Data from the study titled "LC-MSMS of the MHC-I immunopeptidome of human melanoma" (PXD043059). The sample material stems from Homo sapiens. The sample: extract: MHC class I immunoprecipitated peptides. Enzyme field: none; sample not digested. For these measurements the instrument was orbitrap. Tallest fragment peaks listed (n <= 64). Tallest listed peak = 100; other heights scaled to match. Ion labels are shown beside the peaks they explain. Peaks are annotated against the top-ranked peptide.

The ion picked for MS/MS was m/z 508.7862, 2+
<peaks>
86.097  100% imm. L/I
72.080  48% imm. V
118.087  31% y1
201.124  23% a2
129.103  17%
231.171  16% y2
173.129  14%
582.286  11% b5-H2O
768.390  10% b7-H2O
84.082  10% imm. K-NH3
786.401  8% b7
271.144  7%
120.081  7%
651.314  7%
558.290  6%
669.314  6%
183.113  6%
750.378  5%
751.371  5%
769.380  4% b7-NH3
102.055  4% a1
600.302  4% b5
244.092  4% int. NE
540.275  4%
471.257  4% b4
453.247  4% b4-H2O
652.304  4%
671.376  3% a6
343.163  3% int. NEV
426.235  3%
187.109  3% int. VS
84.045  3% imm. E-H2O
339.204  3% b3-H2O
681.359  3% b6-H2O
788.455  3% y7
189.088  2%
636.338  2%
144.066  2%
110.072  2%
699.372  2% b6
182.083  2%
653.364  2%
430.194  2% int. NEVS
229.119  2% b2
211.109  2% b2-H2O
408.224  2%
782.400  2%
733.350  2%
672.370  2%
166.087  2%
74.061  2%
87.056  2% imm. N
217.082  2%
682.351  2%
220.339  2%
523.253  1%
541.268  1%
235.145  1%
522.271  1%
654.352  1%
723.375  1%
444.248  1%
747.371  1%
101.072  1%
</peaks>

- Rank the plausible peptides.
  EVKNEVSLV [very high]